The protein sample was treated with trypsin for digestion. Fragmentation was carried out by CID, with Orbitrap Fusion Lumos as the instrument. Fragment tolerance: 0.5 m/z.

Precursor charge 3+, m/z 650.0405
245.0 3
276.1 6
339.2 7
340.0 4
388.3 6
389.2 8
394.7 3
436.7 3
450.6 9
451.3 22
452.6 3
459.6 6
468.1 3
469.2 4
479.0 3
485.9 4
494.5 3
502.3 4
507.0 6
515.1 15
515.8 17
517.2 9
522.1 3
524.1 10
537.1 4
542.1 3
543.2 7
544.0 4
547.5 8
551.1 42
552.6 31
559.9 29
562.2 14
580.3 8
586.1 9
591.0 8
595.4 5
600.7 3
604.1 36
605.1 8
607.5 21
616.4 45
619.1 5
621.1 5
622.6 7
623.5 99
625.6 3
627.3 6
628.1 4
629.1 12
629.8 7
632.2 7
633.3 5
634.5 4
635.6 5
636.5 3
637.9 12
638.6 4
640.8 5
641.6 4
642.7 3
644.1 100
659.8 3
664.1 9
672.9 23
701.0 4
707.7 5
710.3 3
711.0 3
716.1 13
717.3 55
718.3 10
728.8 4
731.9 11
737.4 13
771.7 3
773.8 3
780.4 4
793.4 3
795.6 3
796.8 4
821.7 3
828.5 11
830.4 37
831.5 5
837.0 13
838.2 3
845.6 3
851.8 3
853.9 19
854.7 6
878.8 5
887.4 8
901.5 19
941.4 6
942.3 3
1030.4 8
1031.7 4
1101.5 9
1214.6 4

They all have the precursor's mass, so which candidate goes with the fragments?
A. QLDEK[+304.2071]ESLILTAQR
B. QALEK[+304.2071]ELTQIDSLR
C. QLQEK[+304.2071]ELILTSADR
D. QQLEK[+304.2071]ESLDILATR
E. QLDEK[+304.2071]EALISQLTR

E: QLDEK[+304.2071]EALISQLTR. Matched b and y ions by option: 13 for A, 4 for B, 5 for C, 3 for D and 23 for E.

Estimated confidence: confident, 99%
Interpreted peaks: 644.1 = prec-H2O+++, 717.3 = y6+, 616.4 = b8++, 551.1 = b7-H2O++ or b7-NH3++, 830.4 = y7+, 604.1 = y5+, 559.9 = b7++, 672.9 = b9++, 451.3 = y8++, 607.5 = b8-H2O++ or y13+++, 901.5 = y8+, 853.9 = y12++, 515.8 = y9++, 837.0 = b12++, 731.9 = y10++, 524.1 = b6++, 718.3 = y6+ iso1, 517.2 = y4+, 664.1 = b9-H2O++, 887.4 = b13++, 1030.4 = y9+ or b6-NH3+, 389.2 = y3+, 605.1 = y5+ iso1, 276.1 = y2+, 831.5 = y7+ iso1, 468.1 = b4-H2O+